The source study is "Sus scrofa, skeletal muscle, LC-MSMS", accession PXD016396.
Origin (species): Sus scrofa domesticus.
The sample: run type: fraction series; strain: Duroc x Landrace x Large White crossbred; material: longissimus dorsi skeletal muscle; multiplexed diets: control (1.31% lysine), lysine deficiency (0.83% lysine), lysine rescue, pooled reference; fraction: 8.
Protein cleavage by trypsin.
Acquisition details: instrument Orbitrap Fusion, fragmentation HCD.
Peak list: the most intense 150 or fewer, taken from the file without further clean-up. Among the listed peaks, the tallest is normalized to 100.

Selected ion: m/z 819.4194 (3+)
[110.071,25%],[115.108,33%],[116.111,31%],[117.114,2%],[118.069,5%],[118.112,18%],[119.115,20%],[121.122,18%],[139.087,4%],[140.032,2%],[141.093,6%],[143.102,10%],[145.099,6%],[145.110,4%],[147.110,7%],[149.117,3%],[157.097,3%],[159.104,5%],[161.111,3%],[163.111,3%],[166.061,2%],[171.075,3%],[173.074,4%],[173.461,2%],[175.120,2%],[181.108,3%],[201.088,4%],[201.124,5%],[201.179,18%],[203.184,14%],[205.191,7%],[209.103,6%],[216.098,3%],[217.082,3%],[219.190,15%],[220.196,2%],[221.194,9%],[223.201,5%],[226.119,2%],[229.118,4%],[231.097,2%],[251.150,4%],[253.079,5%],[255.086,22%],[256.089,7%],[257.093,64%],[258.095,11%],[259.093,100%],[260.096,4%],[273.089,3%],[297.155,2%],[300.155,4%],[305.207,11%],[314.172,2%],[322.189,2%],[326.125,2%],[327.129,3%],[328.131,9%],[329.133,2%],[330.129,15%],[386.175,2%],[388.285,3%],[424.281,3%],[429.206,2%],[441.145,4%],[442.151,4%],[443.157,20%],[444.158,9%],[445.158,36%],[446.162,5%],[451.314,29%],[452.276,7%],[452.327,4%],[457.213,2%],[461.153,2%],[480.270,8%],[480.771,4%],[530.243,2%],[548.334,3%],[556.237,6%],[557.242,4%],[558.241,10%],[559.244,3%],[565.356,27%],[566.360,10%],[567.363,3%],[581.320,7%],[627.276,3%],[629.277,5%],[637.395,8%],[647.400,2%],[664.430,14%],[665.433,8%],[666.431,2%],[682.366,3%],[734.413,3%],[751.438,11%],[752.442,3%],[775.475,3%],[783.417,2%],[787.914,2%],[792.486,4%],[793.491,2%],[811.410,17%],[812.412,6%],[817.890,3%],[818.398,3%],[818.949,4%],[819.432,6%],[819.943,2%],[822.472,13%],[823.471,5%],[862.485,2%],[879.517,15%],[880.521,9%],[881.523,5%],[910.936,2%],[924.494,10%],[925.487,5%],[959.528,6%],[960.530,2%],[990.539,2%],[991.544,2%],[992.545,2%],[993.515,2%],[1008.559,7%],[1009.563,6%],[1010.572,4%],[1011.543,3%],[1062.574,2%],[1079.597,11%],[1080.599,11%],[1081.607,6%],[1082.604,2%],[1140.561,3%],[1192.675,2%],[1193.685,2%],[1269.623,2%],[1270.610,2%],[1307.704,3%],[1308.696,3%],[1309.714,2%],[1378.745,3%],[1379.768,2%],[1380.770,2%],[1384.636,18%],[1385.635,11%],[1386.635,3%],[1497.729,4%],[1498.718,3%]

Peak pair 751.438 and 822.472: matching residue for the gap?
The gap equals 71.034 and corresponds to alanine (A), which has a residue mass of 71.037.

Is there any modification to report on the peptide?
Yes. Mods: an iTRAQ 8-plex tag on the N-terminus and an iTRAQ 8-plex tag on K15.

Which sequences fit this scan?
{"(+304.21)-FETEISEEDIHANWK(+304.21)": "99%"}

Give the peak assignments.
immonium H at 110.071, reporter ion at 115.108, reporter ion at 116.111, reporter ion at 117.114, reporter ion at 118.112, reporter ion at 119.115, reporter ion at 121.122, int. IHA at 322.189, a1 at 424.281, y1 at 451.314, b1 at 452.276, y5 2+ at 480.270, y5 2+ isotope at 480.771, b2 at 581.320, y2 at 637.395, b3 at 682.366, y3-NH3 at 734.413, y3 at 751.438, y3 isotope at 752.442, a4 at 783.417, b4 at 811.410, b4 isotope at 812.412, y4 at 822.472, y4 isotope at 823.471, b5 at 924.494, y5 at 959.528, y5 isotope at 960.530, b6-H2O at 993.515, b6 at 1011.543, b7 at 1140.561, b8 at 1269.623, b9 at 1384.636, b9 isotope at 1385.635, b9 2nd isotope at 1386.635, b10 at 1497.729